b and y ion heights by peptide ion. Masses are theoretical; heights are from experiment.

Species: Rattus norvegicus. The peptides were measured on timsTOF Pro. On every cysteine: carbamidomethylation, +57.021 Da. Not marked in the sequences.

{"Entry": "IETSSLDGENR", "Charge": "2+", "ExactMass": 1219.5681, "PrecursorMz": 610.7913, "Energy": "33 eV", "peakList": [[243.134,61,"b(2)"],[289.162,28,"y(2)"],[344.182,16,"b(3)"],[418.204,17,"y(3)"],[475.226,66,"y(4)"],[518.246,4,"b(5)"],[590.253,96,"y(5)"],[703.337,69,"y(6)"],[746.357,18,"b(7)"],[790.369,100,"y(7)"],[877.401,73,"y(8)"],[978.449,63,"y(9)"],[1046.464,16,"b(10)"],[1107.491,28,"y(10)"]]}

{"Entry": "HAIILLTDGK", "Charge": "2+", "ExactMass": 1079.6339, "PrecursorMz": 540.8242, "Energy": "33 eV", "peakList": [[209.103,51,"b(2)"],[319.161,57,"y(3)"],[322.187,65,"b(3)"],[420.209,26,"y(4)"],[435.271,38,"b(4)"],[533.293,72,"y(5)"],[548.355,44,"b(5)"],[646.377,71,"y(6)"],[661.440,35,"b(6)"],[759.461,100,"y(7)"],[762.487,27,"b(7)"],[872.545,44,"y(8)"],[877.514,57,"b(8)"],[943.582,43,"y(9)"]]}

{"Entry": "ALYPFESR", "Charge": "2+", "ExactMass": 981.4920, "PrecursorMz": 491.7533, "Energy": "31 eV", "peakList": [[262.151,36,"y(2)"],[391.194,25,"y(3)"],[538.262,14,"y(4)"],[635.315,100,"y(5)"],[798.378,37,"y(6)"]]}

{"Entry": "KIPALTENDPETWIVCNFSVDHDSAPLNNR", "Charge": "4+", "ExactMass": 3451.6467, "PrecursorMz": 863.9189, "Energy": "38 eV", "peakList": [[523.360,68,"b(5)"],[540.290,51,"b(10)^2"],[613.342,69,"y(5)"],[736.350,63,"y(13)^2"],[793.371,74,"y(14)^2"],[804.917,95,"b(14)^2"],[873.387,100,"y(15)^2"],[922.921,70,"y(16)^2"],[979.463,47,"y(17)^2"],[982.520,33,"b(9)"],[1072.503,22,"y(18)^2"],[1123.026,49,"y(19)^2"],[1236.074,58,"y(21)^2"],[1309.663,88,"b(12)"]]}

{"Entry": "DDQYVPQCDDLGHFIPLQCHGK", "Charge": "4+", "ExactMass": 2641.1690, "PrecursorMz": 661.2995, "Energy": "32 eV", "peakList": [[231.061,44,"b(2)"],[359.120,49,"b(3)"],[501.224,40,"y(4)"],[522.183,84,"b(4)"],[621.251,68,"b(5)"],[629.282,26,"y(5)"],[839.419,53,"y(7)"],[898.914,100,"y(15)^2"],[952.503,33,"y(8)"],[1011.470,53,"y(17)^2"],[1061.004,49,"y(18)^2"],[1099.572,32,"y(9)"],[1236.631,8,"y(10)"]]}

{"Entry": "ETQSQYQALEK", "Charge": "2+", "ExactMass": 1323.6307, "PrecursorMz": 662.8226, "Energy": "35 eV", "peakList": [[359.156,53,"b(3)"],[389.239,31,"y(3)"],[460.277,76,"y(4)"],[588.335,62,"y(5)"],[751.398,100,"y(6)"]]}

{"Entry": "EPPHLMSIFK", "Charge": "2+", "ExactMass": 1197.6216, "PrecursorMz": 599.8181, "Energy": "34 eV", "peakList": [[227.103,18,"b(2)"],[294.181,95,"y(2)"],[324.155,25,"b(3)"],[407.265,36,"y(3)"],[461.214,32,"b(4)"],[494.297,43,"y(4)"],[574.298,14,"b(5)"],[625.338,71,"y(5)"],[705.339,4,"b(6)"],[738.422,90,"y(6)"],[792.371,23,"b(7)"],[875.481,54,"y(7)"],[905.455,15,"b(8)"],[972.534,100,"y(8)"],[1052.523,26,"b(9)"],[1069.586,11,"y(9)"]]}

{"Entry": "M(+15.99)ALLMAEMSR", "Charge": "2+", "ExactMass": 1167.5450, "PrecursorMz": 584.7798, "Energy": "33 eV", "peakList": [[219.080,100,"b(2)"],[332.164,76,"b(3)"],[393.191,27,"y(3)"],[445.248,46,"b(4)"],[522.234,44,"y(4)"],[576.288,69,"b(5)"],[593.271,73,"y(5)"],[724.312,69,"y(6)"],[776.368,42,"b(7)"],[837.396,57,"y(7)"],[950.480,24,"y(8)"],[1021.517,29,"y(9)"]]}

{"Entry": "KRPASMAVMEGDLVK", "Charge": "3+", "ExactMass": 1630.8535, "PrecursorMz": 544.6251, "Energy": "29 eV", "peakList": [[246.181,30,"y(2)"],[266.160,39,"y(5)^2"],[336.187,57,"b(6)^2"],[359.265,33,"y(3)"],[371.705,28,"b(7)^2"],[421.239,44,"b(8)^2"],[445.736,44,"y(8)^2"],[474.292,27,"y(4)"],[486.760,39,"b(9)^2"],[531.314,70,"y(5)"],[540.325,17,"b(5)"],[551.281,34,"b(10)^2"],[625.810,6,"y(12)^2"],[637.305,37,"b(12)^2"],[660.356,100,"y(6)"],[671.366,39,"b(6)"],[693.847,35,"b(13)^2"],[742.403,72,"b(7)"],[743.381,22,"b(14)^2"],[791.397,47,"y(7)"],[841.471,67,"b(8)"],[890.465,84,"y(8)"],[961.502,36,"y(9)"],[972.512,11,"b(9)"],[1386.687,15,"b(13)"]]}

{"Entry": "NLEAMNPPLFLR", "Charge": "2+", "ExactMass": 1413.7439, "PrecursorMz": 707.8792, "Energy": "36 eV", "peakList": [[228.134,7,"b(2)"],[357.177,83,"b(3)"],[428.214,33,"b(4)"],[435.271,44,"y(3)"],[548.355,49,"y(4)"],[559.254,48,"b(5)"],[645.408,25,"y(5)"],[742.461,100,"y(6)"],[770.350,28,"b(7)"],[856.504,32,"y(7)"],[987.544,22,"y(8)"],[1058.582,21,"y(9)"],[1187.624,14,"y(10)"]]}

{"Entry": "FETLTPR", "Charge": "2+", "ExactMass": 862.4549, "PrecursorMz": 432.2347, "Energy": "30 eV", "peakList": [[272.172,38,"y(2)"],[277.118,12,"b(2)"],[373.219,38,"y(3)"],[378.166,34,"b(3)"],[486.303,65,"y(4)"],[587.351,100,"y(5)"],[716.394,53,"y(6)"]]}